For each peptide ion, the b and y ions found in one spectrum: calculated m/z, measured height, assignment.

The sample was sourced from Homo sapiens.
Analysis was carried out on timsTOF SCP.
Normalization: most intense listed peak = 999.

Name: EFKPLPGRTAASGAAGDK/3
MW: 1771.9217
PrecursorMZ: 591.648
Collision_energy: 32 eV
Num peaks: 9
390.198 421 y4
502.266 283 b4
579.797 734 y13 2+
615.350 397 b5
684.865 999 y15 2+
712.403 831 b6
747.363 451 y9
748.913 740 y16 2+
1158.586 223 y13

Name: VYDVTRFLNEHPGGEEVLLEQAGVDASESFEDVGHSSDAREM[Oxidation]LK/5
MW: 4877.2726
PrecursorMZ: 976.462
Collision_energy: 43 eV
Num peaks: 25
441.229 551 b7 2+
687.844 579 b11 2+
730.844 570 y13 2+
736.370 219 b12 2+
763.413 341 y6
793.392 378 b14 2+
795.365 621 y14 2+
868.899 345 y15 2+
912.415 481 y16 2+
922.434 593 b16 2+
971.968 425 b17 2+
976.936 784 y17 2+
994.536 145 b8
1020.452 999 y18 2+
1028.510 388 b18 2+
1055.971 290 y19 2+
1085.052 327 b19 2+
1113.484 878 y20 2+
1149.574 392 b20 2+
1163.019 341 y21 2+
1191.529 401 y22 2+
1213.603 495 b21 2+
1227.048 430 y23 2+
1246.584 341 y11
1277.632 369 b23 2+

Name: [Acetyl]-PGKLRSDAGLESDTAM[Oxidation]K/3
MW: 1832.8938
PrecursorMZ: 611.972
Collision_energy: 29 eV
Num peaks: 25
294.148 107 y2
365.185 234 y3
399.171 482 y7 2+
434.238 420 b8 2+
455.713 451 y8 2+
462.749 489 b9 2+
466.233 296 y4
519.291 431 b10 2+
581.260 382 y5
583.812 999 b11 2+
594.372 310 b5
627.328 348 b12 2+
668.292 214 y6
684.841 286 b13 2+
698.822 210 y13 2+
735.365 320 b14 2+
755.364 327 y14 2+
796.431 369 b7
797.335 334 y7
844.401 262 b16 2+
867.468 69 b8
910.419 355 y8
924.490 262 b9
967.440 176 y9
1469.723 31 b14

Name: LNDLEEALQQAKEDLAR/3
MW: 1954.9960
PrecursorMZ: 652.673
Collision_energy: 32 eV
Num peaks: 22
228.134 662 b2
343.161 337 b3
359.240 558 y3
401.725 641 y7 2+
456.245 999 b4
474.267 294 y4
529.783 862 y9 2+
585.288 452 b5
603.310 458 y5
621.844 720 y11 2+
677.354 342 b12 2+
686.365 547 y12 2+
714.330 342 b6
731.405 547 y6
741.875 315 b13 2+
750.886 694 y13 2+
802.442 342 y7
807.428 421 y14 2+
864.942 657 y15 2+
921.963 636 y16 2+
930.500 210 y8
1171.643 410 y10

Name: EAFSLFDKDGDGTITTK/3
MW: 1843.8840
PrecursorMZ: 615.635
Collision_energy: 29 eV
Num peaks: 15
348.155 502 b3
462.292 360 y4
518.269 301 y10 2+
563.340 402 y5
575.783 470 y11 2+
620.361 872 y6
649.317 999 y12 2+
705.859 491 y13 2+
735.388 248 y7
748.849 106 b14 2+
749.375 497 y14 2+
792.410 507 y8
822.909 396 y15 2+
858.428 481 y16 2+
907.437 449 y9

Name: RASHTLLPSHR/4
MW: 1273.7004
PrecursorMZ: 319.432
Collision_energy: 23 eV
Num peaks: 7
277.146 999 b5 2+
315.178 632 b3
399.210 507 y3
452.236 933 b4
496.263 404 y4
553.284 492 b5
722.431 419 y6

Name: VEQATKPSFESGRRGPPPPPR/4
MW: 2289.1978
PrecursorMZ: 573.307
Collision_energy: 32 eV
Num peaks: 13
229.118 455 b2
272.172 362 y2
357.177 483 b3
369.224 595 y3
466.277 344 y4
559.280 767 b10 2+
651.855 335 y12 2+
660.383 999 y6
717.404 460 y7
725.389 297 y13 2+
817.432 599 y15 2+
967.521 655 y18 2+
1058.550 88 b20 2+

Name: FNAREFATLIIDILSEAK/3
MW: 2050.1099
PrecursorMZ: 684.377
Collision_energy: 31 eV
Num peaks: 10
434.225 418 y4
444.755 999 y8 2+
469.230 729 b8 2+
525.772 590 b9 2+
660.393 835 y6
775.420 770 y7
836.405 679 b7
888.504 606 y8
937.453 794 b8
1050.537 679 b9

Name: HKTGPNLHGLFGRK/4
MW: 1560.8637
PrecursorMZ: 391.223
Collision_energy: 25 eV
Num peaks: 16
212.619 62 b4 2+
266.161 916 b2
303.214 486 y2
360.235 666 y3
407.738 437 y7 2+
424.230 270 b4
464.280 999 y8 2+
471.749 611 b9 2+
507.304 860 y4
598.338 569 y11 2+
620.388 569 y5
635.326 312 b6
677.409 708 y6
748.410 465 b7
814.468 555 y7
927.552 173 y8

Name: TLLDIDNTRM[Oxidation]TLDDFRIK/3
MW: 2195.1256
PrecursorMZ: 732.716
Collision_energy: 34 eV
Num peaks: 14
215.139 999 b2
443.250 500 b4
556.334 525 b5
563.366 677 y4
671.361 745 b6
678.393 423 y5
763.393 669 y12 2+
793.420 779 y6
820.907 982 y13 2+
877.449 855 y14 2+
906.504 610 y7
934.962 466 y15 2+
991.504 847 y16 2+
1189.588 449 b10

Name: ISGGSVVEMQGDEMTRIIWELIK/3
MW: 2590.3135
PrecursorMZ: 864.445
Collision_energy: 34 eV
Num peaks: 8
501.267 867 b6
502.324 395 y4
729.378 287 b8
801.487 999 y6
802.429 581 y13 2+
988.477 720 b10
1046.034 364 y17 2+
1166.569 558 b21 2+

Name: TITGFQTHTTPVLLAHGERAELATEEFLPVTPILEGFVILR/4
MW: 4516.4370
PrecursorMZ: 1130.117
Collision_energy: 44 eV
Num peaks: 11
401.287 980 y3
500.355 999 y4
578.858 269 y10 2+
629.382 743 y11 2+
699.375 643 b13 2+
727.443 631 y13 2+
946.572 200 y8
1156.709 356 y10
1257.757 200 y11
1453.878 212 y13
1476.249 637 b27 2+